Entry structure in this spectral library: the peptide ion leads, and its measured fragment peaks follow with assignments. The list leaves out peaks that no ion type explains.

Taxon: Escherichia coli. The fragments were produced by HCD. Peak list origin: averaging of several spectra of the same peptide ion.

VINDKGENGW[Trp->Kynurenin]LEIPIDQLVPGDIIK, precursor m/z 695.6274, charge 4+
197.128 | 32 = int. VP
213.160 | 139 = b2+
242.149 | 40 = int. QL
260.196 | 51 = y2+
270.108 | 177 = int. PGD
321.694 | 132 = y6++
326.170 | 267 = int. PID
358.175 | 40 = int. NDK
373.281 | 46 = y3+
383.191 | 242 = int. PGDI
454.228 | 249 = int. PIDQ
470.260 | 49 = int. IDQL
496.275 | 115 = int. PGDII
545.329 | 45 = y5+
559.265 | 56 = b10++
642.382 | 1000 = y6+
654.383 | 40 = y12++
671.324 | 35 = b12-H2O++
671.824 | 42 = b12-H2O++ iso1
680.329 | 76 = b12++
736.872 | 49 = b13++
741.450 | 273 = y7+
756.393 | 64 = b7+
854.534 | 83 = y8+
870.429 | 39 = b8+
927.449 | 36 = b9+
1097.617 | 67 = y10+
1117.520 | 68 = b10+
1359.654 | 70 = b12+
1455.713 | 42 = b13-NH3+
1472.743 | 82 = b13+
1473.723 | 70 = b13+ iso1
Estimated confidence: 99%

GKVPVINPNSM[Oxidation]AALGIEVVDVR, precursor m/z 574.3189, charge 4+
228.135 | 28 = int. IN
274.187 | 436 = y2+
285.192 | 38 = b3+
299.134 | 40 = int. PNS
310.212 | 63 = int. PVI
389.216 | 66 = y3+
488.281 | 67 = y4+
503.780 | 29 = b10++
587.354 | 184 = y5+
594.398 | 60 = b6+
708.438 | 43 = b7+
716.395 | 419 = y6+
829.480 | 197 = y7+
886.500 | 1000 = y8+
988.546 | 32 = b10-H2O+
999.584 | 201 = y9+
1006.555 | 46 = b10+
1051.563 | 49 = b21-H2O++
1070.627 | 143 = y10+
1141.658 | 101 = y11+
Estimated confidence: 99%

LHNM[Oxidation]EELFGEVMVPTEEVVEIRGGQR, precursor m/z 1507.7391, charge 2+
175.119 | 218 = y1+
223.155 | 224 = a2+
251.150 | 1000 = b2+
286.140 | 115 = int. GEV
360.198 | 84 = y3+
365.186 | 339 = b3+
417.222 | 106 = y4+
686.404 | 115 = y6+
735.394 | 291 = y13++
850.436 | 214 = y15++
899.979 | 179 = y16++
964.501 | 92 = y17++
993.013 | 648 = y18++
1066.539 | 542 = y19++
1123.074 | 236 = y20++
1187.606 | 236 = y21++
1188.100 | 384 = y21++ iso1
1252.121 | 261 = y22++
1452.732 | 235 = y13-NH3+
1469.759 | 166 = y13+
1470.783 | 94 = y13+ iso1
Estimated confidence: 90%
Runners-up: LHNMEELFGEVM[Oxidation]VPTEEVVEIRGGQR (10%)